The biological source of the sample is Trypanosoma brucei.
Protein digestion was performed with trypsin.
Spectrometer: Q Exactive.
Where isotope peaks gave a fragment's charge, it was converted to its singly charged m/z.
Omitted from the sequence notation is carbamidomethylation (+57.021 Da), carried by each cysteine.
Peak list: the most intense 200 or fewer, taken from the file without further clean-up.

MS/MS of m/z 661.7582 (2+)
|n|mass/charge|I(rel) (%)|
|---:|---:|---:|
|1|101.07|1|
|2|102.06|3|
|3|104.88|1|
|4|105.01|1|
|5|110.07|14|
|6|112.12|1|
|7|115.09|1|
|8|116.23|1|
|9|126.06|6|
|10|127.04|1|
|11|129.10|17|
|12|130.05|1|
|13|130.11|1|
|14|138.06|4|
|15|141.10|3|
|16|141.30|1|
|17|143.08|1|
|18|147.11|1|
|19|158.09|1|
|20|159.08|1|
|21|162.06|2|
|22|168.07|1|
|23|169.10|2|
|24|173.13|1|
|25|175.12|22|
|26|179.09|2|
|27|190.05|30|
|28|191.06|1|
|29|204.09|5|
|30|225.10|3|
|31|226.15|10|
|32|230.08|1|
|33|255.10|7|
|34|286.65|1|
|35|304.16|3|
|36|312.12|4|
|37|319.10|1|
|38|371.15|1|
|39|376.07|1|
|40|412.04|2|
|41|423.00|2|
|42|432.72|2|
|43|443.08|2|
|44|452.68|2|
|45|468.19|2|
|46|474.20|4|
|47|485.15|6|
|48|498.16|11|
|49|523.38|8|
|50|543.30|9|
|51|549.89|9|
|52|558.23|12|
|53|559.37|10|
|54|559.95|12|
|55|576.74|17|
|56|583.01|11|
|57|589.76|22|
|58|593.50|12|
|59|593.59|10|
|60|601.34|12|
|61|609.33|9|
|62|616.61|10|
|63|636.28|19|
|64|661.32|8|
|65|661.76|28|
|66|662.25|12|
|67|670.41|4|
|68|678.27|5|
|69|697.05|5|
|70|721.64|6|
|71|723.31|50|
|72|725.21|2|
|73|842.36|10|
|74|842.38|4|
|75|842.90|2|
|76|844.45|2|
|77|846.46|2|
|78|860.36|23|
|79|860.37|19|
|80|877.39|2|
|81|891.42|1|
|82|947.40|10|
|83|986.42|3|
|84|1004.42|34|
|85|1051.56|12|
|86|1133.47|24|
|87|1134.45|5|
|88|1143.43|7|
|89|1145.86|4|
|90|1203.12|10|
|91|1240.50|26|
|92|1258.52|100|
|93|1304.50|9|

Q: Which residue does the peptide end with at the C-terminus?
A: R = arginine.

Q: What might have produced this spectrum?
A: (ac)-M(ox)EGSHSSNMER
Confidence: confident, 99%

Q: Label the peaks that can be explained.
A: y1 at 175.12 | y2 at 304.16 | y5 at 636.28 | y6 at 723.31 | y7 at 860.37 | y8 at 947.40 | y8^2 at 474.20 | y9 at 1004.42 | y10 at 1133.47 | b1 at 190.05 | b2 at 319.10 | y1-NH3 at 158.09 | y7-H2O at 842.36 | y9-H2O at 986.42 | y10-H2O^2 at 558.23 | b2-CH4SO at 255.10 | b3-CH4SO at 312.12 | a1 at 162.06 | prec^2 at 661.76 | E immonium at 102.06 | H immonium at 110.07 | b1 M+1 at 191.06

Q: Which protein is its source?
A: PAB1-binding protein 1 (PBP1, Q57UZ7), residues 1 to 11.

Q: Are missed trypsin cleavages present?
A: Missed sites: 0.

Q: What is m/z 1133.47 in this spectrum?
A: m/z 1133.47 is assigned as y10, that is, the last 10 residues (EGSHSSNMER), charge 1+.